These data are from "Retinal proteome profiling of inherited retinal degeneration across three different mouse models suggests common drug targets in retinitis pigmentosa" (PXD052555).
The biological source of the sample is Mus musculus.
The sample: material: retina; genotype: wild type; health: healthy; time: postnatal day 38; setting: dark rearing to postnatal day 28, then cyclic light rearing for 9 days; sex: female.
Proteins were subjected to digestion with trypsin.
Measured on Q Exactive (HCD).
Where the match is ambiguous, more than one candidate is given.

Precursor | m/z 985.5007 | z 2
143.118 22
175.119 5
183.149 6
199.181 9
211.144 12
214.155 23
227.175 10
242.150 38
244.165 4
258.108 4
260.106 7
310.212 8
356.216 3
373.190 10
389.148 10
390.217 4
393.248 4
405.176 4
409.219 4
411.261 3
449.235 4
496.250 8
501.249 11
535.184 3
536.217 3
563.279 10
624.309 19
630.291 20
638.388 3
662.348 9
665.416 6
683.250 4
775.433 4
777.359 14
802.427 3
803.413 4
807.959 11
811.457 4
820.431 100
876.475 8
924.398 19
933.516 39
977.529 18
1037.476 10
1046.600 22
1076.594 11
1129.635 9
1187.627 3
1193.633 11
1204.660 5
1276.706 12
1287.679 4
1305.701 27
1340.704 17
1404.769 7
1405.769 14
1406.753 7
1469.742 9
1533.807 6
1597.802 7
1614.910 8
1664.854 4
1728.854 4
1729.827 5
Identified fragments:
143.118  a1
175.119  y1
183.149  internal LP-CO
199.181  internal IL-CO
211.144  internal LP
214.155  a2
227.175  internal IL
242.150  b2
258.108  internal QE
260.106  internal MQ
310.212  internal LPV
373.190  b3
389.148  internal MQE
405.176  internal QEF
409.219  y3
496.250  y4
501.249  b4
536.217  internal MQEF
624.309  y6
630.291  b5
662.348  y12-NH3++
777.359  b6
802.427  y8-H2O
820.431  y8
924.398  b7
933.516  y9
1037.476  b8
1046.600  y10
1129.635  y11-CH4SO
1193.633  y11
1276.706  y12-CH4SO
1340.704  y12
1469.742  y13
1533.807  y14-CH4SO
1597.802  y14
1664.854  y15-CH4SO
1728.854  y15
Hits:
  [+57.0215]-LAMQEFM[+15.9949]ILPVGASSFR (moderate, 75%)